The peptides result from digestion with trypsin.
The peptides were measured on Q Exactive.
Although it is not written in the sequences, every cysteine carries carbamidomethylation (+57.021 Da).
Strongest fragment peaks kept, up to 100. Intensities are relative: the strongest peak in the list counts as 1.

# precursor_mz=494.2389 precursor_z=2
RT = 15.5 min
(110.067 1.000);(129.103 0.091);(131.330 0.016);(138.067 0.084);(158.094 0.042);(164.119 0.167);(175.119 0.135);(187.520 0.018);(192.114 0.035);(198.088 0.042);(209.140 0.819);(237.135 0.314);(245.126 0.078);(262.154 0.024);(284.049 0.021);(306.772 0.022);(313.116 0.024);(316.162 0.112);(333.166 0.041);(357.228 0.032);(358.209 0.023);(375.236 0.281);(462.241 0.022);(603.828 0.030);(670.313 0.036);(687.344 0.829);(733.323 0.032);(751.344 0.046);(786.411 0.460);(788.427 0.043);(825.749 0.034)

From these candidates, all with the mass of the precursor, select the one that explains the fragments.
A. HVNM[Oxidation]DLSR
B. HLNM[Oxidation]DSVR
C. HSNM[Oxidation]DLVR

Best fit: A

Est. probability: 0.99
Annotation:
158.094	y_1-NH3+
175.119	y_1+
209.140	a_2+
237.135	b_2+
245.126	y_2-NH3+
262.154	y_2+
333.166	b_3-H2O+
357.228	y_3-H2O+
358.209	y_3-NH3+
375.236	y_3+
462.241	precursor-CH4SO++
687.344	y_6-CH4SO+
751.344	y_6+
786.411	y_7-CH4SO+